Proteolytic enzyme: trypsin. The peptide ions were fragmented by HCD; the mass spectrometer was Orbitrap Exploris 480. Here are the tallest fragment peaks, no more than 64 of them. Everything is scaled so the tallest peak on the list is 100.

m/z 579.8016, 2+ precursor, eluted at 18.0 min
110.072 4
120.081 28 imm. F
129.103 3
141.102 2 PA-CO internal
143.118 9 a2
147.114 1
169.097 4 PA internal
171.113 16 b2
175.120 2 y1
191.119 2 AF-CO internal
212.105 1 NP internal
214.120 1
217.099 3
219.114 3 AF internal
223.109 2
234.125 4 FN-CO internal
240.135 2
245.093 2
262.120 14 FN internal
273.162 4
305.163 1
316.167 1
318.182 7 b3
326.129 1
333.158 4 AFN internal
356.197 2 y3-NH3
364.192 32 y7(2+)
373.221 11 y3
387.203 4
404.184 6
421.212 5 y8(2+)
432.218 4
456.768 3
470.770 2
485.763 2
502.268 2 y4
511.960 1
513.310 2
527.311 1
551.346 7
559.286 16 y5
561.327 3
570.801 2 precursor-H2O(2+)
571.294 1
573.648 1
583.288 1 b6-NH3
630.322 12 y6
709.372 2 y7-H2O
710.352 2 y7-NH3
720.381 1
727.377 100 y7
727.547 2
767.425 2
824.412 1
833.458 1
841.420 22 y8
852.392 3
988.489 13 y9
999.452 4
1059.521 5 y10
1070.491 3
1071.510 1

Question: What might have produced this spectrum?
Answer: VAFNPAGEPTR
Confidence in the match: near certain

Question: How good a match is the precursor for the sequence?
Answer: The m/z should be 579.7987 in theory, so the error is +4.9 ppm.